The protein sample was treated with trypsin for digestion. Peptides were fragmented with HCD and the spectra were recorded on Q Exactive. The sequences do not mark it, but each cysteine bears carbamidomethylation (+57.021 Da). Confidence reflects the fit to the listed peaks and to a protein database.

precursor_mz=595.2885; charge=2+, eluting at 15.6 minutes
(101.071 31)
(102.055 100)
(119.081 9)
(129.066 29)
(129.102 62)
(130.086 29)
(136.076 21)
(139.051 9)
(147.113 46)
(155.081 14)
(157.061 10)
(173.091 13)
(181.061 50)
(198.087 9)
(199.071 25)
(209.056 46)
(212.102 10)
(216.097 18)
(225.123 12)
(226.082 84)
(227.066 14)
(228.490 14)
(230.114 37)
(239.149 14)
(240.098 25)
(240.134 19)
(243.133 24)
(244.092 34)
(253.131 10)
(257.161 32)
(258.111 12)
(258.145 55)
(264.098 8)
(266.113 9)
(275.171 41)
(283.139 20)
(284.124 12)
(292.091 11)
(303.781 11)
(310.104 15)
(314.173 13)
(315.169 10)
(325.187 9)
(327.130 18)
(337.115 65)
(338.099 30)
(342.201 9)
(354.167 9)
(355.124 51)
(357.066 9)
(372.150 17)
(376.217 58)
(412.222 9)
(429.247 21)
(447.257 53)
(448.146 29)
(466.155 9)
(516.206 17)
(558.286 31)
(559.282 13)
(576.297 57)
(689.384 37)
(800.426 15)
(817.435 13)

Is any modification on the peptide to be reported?
None.

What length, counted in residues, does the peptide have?
10 residues.

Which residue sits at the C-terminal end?
K = lysine.

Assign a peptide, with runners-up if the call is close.
ENEQLEATQK
Est. probability: 0.99

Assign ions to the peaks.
[(102.055, "a1"), (226.082, "b2-18"), (129.102, "y1-18"), (376.217, "y3"), (576.297, "y5"), (258.145, "y2-17"), (447.257, "y4"), (355.124, "b3-18"), (147.113, "y1"), (275.171, "y2"), (689.384, "y6"), (230.114, "internal TQ"), (244.092, "b2"), (257.161, "y2-18"), (558.286, "y5-18"), (101.071, "Imm-Q"), (130.086, "y1-17"), (243.133, "internal LE"), (429.247, "y4-18"), (216.097, "a2"), (372.150, "internal NEQ"), (800.426, "y7-17"), (155.081, "internal AT-18"), (227.066, "b2-17"), (173.091, "internal AT"), (817.435, "y7"), (559.282, "y5-17"), (314.173, "internal LEA"), (225.123, "internal LE-18"), (212.102, "internal TQ-18")]